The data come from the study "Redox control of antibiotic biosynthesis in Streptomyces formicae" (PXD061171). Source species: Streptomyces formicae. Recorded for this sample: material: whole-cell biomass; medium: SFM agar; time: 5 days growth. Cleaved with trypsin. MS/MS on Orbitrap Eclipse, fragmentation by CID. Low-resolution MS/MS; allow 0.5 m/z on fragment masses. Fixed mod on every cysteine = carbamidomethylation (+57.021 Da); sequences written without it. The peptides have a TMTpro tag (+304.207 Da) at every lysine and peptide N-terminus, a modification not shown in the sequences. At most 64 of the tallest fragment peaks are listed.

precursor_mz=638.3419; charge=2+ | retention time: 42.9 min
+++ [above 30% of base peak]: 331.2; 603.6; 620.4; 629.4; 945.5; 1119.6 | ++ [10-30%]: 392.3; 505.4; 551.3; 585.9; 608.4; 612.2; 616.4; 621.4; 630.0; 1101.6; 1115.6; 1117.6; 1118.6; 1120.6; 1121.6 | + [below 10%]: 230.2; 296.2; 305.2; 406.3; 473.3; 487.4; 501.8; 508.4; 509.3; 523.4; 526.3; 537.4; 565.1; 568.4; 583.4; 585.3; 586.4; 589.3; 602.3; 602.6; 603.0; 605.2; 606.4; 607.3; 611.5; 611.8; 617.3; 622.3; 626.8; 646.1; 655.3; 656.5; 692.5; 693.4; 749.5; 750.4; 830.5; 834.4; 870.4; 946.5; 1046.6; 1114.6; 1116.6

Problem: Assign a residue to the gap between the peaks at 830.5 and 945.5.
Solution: The distance between the peaks is 115.0, which fits the residue mass of aspartate (D), 115.0.

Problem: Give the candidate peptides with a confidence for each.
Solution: TTWHDGVR, 0.90

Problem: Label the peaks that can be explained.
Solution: y3 = 331.2; b1 = 406.3; b7^2 = 551.3; y5 = 583.4; precursor-H2O^2 = 629.4; b3 = 693.4; b4 = 830.5; y7 = 870.4; b5 = 945.5; b5 iso1 = 946.5; b7 = 1101.6

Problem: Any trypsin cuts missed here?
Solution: No site was missed.

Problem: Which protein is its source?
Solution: Putative SimX4-like protein (KY5_6983, A0A291QJW6), residues 244 to 251.

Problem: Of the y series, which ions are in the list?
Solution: y3, y5 and y7.